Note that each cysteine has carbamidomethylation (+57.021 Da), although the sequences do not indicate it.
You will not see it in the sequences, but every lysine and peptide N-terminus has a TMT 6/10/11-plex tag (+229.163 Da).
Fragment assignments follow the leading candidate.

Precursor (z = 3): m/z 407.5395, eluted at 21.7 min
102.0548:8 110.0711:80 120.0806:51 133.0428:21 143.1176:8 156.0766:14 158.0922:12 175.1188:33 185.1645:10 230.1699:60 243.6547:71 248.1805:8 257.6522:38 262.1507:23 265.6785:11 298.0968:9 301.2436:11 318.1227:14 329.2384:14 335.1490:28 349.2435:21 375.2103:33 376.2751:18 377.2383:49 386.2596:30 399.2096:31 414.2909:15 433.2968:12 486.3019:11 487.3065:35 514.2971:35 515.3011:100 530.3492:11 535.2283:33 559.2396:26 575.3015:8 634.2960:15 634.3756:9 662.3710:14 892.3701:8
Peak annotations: y1+ +R = 175.1188; y2+ +S = 262.1507; y3+ +H = 399.2096; y4+ +C = 559.2396; y7+ +GEF = 892.3701; b1+ +V = 329.2384; b2+ +G = 386.2596; b3+ +E = 515.3011; b4+ +F = 662.3710; y1-NH3+ = 158.0922; a1+ = 301.2436; a3+ = 487.3065; a4+ = 634.3756; int CH = 298.0968; E immonium = 102.0548; H immonium = 110.0711; F immonium = 120.0806; C(cam) immonium = 133.0428; whole tag = 230.1699
Assignment: VGEFCHSR
Assignment confidence: near certain
Modifications: only the fixed ones; Theoretical neutral mass: 1219.5971 Da; Cleavages seen: 7 of 7; Source protein: Ubiquitin-like modifier-activating enzyme 1 (UBA1, A0ABI7WAR7); Organism: Felis catus; Measured neutral mass: 1219.597 Da

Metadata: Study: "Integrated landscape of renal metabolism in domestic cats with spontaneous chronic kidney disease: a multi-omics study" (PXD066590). The analysed material came from Felis catus. Sample details: material: kidney medulla. Digestion of the proteins employed trypsin. Acquired on Orbitrap Fusion Lumos.